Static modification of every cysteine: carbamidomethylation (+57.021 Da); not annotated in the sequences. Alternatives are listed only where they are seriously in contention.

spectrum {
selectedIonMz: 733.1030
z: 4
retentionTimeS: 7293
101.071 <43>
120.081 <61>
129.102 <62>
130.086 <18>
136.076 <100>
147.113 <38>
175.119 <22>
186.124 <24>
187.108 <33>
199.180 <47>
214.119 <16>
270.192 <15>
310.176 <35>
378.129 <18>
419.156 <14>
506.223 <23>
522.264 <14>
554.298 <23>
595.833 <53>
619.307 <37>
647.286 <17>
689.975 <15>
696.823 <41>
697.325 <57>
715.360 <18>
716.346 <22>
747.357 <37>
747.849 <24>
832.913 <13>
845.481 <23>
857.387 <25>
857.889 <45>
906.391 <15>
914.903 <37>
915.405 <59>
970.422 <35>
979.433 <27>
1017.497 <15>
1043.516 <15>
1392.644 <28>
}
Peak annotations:
  136.076 imm Y
  129.102 y1-H2O
  120.081 imm F
  915.405 y14²⁺ 13C
  697.325 y10²⁺ 13C
  199.180 a2
  857.889 y13²⁺ 13C
  101.071 imm Q
  696.823 y10²⁺
  147.113 y1
  914.903 y14²⁺
  310.176 y2
  970.422 y15-NH3²⁺
  1392.644 y10
  857.387 y13²⁺
  845.481 b7
  506.223 int(KDDF)
  554.298 y4
  378.129 int(DDF)
  715.360 b6-NH3
  130.086 y1-NH3
  906.391 y14-NH3²⁺
  1017.497 y7
Peptide: LIKDDFLQQN(+0.98)GYTPYDRFCPFYK
P(correct): 40%
Observed mass: 2928.383 Da

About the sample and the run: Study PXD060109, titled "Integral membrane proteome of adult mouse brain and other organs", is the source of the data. In terms of species, the sample is from Mus musculus. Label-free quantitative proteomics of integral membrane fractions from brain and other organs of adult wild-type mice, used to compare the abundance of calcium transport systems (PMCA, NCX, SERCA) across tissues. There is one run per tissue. Recorded for this sample: genotype: wild type; material: kidney; extract: integral membrane fraction (carbonate-extracted); time: adult. The peptides result from digestion with trypsin.